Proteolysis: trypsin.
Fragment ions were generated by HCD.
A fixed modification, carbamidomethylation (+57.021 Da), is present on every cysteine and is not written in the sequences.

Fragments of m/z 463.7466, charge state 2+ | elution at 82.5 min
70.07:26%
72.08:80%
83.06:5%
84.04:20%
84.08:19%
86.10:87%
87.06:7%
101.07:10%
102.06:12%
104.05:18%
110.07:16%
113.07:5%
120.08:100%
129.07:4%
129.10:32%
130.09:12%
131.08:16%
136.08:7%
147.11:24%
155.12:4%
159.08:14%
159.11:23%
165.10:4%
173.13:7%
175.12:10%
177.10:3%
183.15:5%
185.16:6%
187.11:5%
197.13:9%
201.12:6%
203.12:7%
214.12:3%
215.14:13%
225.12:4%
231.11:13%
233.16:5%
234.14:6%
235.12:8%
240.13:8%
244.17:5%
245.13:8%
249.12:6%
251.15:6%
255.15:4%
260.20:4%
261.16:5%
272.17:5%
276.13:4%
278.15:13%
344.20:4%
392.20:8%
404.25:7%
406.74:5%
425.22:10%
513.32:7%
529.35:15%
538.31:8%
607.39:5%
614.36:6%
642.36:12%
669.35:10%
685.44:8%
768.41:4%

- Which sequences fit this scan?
  ASVMLFMK (secure, 99%)

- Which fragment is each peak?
  imm F at 120.08, imm L/I at 86.10, imm V at 72.08, y(1)-H2O at 129.10, y(1) at 147.11, int. SV-CO at 159.11, imm K-NH3 at 84.08, imm M at 104.05, a(2) at 131.08, b(2) at 159.08, y(2) at 278.15, int. VM at 231.11, y(1)-NH3 at 130.09, y(5) at 669.35, y(3) at 425.22, y(4) at 538.31, int. MLF at 392.20, int. ML at 245.13, b(3)-H2O at 240.13, int. VM-CO at 203.12, int. LF-CO at 233.16, int. LF at 261.16, int. SV at 187.11, int. VML at 344.20, y(6) at 768.41

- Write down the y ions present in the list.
  y1, y2, y3, y4, y5 and y6.

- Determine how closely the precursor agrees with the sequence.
  Error in ppm: +2.3 (calculated m/z 463.7455).

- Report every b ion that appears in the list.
  b2.